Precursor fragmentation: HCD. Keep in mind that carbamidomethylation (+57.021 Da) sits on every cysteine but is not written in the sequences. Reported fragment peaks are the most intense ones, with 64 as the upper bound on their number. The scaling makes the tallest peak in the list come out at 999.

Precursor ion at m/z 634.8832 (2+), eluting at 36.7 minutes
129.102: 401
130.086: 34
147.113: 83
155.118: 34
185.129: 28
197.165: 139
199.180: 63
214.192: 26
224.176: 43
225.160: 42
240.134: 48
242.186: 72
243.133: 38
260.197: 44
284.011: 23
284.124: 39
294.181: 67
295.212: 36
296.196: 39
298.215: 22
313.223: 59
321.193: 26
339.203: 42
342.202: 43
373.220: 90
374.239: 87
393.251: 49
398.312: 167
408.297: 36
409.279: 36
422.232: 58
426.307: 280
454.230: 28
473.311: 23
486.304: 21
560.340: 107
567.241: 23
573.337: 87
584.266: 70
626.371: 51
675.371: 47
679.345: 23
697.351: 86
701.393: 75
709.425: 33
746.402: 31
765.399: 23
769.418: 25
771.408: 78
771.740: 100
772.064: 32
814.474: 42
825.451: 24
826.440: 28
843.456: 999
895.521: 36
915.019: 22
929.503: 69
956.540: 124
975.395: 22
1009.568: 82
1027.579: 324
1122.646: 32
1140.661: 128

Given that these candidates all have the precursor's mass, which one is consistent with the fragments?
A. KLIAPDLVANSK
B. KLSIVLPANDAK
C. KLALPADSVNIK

C
Looking at matched b and y ions, we get 9 for A, 5 for B and 19 for C.

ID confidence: 0.99
Explained peaks:
147.113	y1+
260.197	y2+
374.239	y3+
473.311	y4+
560.340	y5+
675.371	y6+
746.402	y7+
843.456	y8+
422.232	y8++
956.540	y9+
1027.579	y10+
1140.661	y11+
242.186	b2+
313.223	b3+
426.307	b4+
709.425	b7+
895.521	b9+
1009.568	b10+
1122.646	b11+
129.102	y1-H2O+
130.086	y1-NH3+
825.451	y8-H2O+
224.176	b2-H2O+
225.160	b2-NH3+
295.212	b3-H2O+
296.196	b3-NH3+
408.297	b4-H2O+
409.279	b4-NH3+
214.192	a2+
398.312	a4+
626.371	precursor-NH3++
185.129	int(LA)
284.124	int(PAD)
298.215	int(LAL)
584.266	int(PADSVN)